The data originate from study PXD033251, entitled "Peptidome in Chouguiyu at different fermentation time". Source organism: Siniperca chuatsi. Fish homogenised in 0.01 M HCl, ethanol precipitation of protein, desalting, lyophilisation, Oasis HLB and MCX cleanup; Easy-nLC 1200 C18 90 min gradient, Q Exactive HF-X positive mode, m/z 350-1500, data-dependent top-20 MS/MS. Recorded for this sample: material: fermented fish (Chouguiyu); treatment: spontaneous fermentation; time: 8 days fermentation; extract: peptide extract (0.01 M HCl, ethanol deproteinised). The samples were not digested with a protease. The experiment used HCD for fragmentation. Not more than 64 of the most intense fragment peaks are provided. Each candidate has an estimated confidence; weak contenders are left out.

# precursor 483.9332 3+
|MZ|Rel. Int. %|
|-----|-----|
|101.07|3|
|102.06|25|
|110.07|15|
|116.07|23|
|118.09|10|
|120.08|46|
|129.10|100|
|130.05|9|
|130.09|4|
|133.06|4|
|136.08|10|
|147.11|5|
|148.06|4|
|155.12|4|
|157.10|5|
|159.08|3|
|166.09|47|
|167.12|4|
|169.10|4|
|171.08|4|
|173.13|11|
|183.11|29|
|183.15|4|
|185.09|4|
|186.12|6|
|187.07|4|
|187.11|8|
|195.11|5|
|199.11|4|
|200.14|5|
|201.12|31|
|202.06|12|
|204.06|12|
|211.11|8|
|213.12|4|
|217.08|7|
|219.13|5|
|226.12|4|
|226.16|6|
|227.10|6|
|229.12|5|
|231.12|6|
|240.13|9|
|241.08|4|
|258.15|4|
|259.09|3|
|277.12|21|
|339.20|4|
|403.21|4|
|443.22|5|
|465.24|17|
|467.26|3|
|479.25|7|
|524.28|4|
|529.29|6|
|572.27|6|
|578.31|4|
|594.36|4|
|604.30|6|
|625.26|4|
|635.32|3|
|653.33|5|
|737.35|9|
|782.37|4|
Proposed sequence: KATVETDTGKTVTV
Probability: 0.90
Monoisotopic mass: 1448.7722 Da
Precursor error: +3.8 ppm
Bonds covered: 4 of 13
Precursor neutral mass: 1448.778 Da
Order taken from the database: K1-A2, T3-E5, T6-V12
Peak identities:
m/z 201.12: y2-H2O
m/z 183.11: b2-NH3
m/z 102.06: Imm-E
m/z 118.09: y1
m/z 529.29: b5
m/z 200.14: b2
m/z 443.22: b9-H2O^2+
m/z 219.13: y2